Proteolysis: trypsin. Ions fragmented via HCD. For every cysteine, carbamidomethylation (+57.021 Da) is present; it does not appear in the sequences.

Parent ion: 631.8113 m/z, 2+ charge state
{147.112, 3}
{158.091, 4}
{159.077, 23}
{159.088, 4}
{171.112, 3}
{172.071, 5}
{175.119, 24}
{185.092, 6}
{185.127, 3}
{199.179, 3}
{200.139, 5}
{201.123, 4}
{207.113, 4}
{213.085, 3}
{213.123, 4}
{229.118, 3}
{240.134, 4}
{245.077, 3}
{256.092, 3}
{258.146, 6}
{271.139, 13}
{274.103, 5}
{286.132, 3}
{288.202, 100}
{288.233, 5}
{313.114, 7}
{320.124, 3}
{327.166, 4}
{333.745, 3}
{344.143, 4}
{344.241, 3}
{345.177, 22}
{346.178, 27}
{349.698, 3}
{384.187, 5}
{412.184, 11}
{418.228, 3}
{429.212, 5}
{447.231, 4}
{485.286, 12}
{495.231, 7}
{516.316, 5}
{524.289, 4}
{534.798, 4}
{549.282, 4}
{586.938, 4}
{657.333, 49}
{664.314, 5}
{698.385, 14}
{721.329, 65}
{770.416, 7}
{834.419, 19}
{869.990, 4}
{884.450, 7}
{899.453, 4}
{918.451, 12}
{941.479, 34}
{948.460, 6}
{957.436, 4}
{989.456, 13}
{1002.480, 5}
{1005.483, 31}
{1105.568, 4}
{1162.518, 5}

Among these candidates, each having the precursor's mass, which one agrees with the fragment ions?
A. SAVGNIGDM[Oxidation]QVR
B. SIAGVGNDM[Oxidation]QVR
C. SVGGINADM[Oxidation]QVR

Option A, SAVGNIGDM[Oxidation]QVR.

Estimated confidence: secure
Assignments:
158.091  y1-NH3
159.077  b2
175.119  y1
240.134  b3-H2O
258.146  b3
271.139  internal VGN
412.184  b5-NH3
429.212  b5
485.286  y4-CH4SO
524.289  b6-H2O
549.282  y4
657.333  y6-CH4SO
664.314  y5
721.329  y6
770.416  y7-CH4SO
834.419  y7
941.479  y9-CH4SO
948.460  y8
1005.483  y9